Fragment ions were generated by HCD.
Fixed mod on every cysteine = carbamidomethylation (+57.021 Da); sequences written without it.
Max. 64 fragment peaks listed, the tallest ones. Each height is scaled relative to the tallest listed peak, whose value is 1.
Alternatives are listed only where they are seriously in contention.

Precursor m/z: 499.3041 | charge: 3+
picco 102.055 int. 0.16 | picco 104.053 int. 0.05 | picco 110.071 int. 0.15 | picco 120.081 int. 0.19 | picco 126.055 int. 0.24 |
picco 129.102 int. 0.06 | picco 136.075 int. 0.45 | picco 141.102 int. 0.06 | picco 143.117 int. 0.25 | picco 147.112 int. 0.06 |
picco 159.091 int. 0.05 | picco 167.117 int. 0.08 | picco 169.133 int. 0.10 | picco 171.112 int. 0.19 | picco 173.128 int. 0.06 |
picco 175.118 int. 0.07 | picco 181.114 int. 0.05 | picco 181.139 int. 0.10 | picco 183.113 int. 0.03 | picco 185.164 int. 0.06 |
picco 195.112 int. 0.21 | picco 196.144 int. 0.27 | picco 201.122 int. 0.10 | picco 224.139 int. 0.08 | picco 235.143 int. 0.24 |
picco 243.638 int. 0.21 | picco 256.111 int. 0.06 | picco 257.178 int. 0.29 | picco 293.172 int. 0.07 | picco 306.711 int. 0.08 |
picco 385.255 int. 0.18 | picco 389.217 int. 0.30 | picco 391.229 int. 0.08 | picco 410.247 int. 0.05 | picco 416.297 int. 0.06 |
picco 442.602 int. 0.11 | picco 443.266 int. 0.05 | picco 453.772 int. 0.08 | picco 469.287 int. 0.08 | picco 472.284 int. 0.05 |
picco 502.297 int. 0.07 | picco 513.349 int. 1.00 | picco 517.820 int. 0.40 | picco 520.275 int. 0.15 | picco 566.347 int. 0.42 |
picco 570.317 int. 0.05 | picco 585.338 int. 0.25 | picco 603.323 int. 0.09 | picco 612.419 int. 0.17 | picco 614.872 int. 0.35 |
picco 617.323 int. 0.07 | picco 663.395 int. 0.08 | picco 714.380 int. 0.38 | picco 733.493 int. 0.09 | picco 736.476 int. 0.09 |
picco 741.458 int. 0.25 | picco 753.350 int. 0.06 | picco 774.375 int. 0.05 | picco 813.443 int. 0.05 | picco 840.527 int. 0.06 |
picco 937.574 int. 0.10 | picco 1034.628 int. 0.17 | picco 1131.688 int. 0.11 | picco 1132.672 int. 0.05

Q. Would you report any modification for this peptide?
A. No.

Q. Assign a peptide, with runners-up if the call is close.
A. VAPPPPPVEVPIRK, near certain

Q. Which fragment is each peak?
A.
m/z 102.055: imm. E
m/z 129.102: y_1-H2O
m/z 143.117: a_2
m/z 147.112: y_1
m/z 167.117: int PP-CO
m/z 171.112: b_2
m/z 195.112: int PP
m/z 257.178: y_4++
m/z 306.711: y_5++
m/z 389.217: int PPPP
m/z 391.229: int PPPV
m/z 410.247: y_11+++
m/z 416.297: y_3
m/z 442.602: y_12+++
m/z 469.287: y_8++
m/z 513.349: y_4
m/z 517.820: y_9++
m/z 520.275: int PPPVE
m/z 566.347: y_10++
m/z 585.338: int PPPPPV
m/z 612.419: y_5
m/z 614.872: y_11++
m/z 617.323: int PPPPVE
m/z 663.395: y_12++
m/z 741.458: y_6
m/z 840.527: y_7
m/z 937.574: y_8
m/z 1034.628: y_9
m/z 1131.688: y_10